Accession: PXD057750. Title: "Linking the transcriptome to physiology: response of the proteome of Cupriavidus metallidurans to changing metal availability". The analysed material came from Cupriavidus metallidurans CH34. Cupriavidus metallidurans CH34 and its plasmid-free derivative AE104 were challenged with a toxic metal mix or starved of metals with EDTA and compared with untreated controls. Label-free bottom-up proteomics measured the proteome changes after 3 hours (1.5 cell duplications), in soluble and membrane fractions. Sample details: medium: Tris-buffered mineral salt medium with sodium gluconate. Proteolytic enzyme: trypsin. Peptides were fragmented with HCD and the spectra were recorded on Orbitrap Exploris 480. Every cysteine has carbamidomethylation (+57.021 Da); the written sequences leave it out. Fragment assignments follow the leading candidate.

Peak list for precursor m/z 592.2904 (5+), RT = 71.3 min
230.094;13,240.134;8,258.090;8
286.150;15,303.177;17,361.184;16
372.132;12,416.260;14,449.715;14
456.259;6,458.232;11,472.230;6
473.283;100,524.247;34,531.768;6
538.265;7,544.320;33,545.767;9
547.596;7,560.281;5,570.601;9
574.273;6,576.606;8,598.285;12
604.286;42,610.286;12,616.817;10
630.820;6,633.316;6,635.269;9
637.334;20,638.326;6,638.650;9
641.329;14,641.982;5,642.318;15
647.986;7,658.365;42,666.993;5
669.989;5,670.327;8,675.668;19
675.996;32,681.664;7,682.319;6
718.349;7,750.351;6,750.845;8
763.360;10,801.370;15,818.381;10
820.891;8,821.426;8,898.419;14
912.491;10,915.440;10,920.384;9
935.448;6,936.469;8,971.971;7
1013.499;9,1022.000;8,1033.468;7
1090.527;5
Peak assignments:
- 230.094: PC-28 internal
- 240.134: b2-18
- 258.090: PC internal
- 286.150: y2-17
- 303.177: y2
- 372.132: PCN internal
- 416.260: y3
- 449.715: y8-17^2+
- 456.259: y4-17
- 458.232: y8^2+
- 473.283: y4
- 544.320: y5
- 545.767: b9^2+
- 547.596: b15^3+
- 574.273: b10^2+
- 576.606: b16^3+
- 610.286: b17^3+
- 630.820: b11^2+
- 635.269: b5
- 641.329: y6-17
- 647.986: b18^3+
- 658.365: y6
- 681.664: b19^3+
- 763.360: b6
- 801.370: y7-17
- 818.381: y7
- 820.891: b15^2+
- 898.419: y8-17
- 915.440: y8
- 1013.499: b19-17^2+
- 1022.000: b19^2+
- 1090.527: b9
Shortlist:
1) KEDFDKPMVGIAN[Deamidated]GHSTITPCNAGLQR - 0.90
Monoisotopic mass: 2956.4171 Da
Precursor error: -0.5 ppm
Share of listed intensity explained: 56%
Bonds covered: 16 of 26
Taxon: Cupriavidus metallidurans